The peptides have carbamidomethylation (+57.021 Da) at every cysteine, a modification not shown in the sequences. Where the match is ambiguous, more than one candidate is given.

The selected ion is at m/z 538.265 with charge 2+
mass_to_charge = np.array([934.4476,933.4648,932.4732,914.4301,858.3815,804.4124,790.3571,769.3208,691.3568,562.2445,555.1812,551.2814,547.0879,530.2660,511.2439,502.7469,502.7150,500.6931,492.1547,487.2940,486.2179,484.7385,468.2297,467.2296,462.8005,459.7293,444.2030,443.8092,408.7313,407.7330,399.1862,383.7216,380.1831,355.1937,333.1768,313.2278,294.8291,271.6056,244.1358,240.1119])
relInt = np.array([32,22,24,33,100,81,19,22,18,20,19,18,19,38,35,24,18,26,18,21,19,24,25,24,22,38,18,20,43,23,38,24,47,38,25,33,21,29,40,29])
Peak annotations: 333.18: y(3), 804.41: y(7), 933.46: y(8), 467.23: y(8)^2, 502.75: y(9)^2, 486.22: b(5), 858.38: b(8), 444.20: y(4)-H2O
Likeliest peptide: AAQ(deam)VDKEDAK - 99%
Modifications: deamidation on Q3 | Intensity explained: 26% | Cleavages seen: 6 of 9 | Taxon: Caulobacter vibrioides | Observed mass: 1074.515 Da

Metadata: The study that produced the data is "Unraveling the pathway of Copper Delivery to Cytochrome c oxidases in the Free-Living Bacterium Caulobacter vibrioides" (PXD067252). The sample was obtained from Caulobacter vibrioides NA1000. The protease used was trypsin. The mass spectrometer was timsTOF Pro.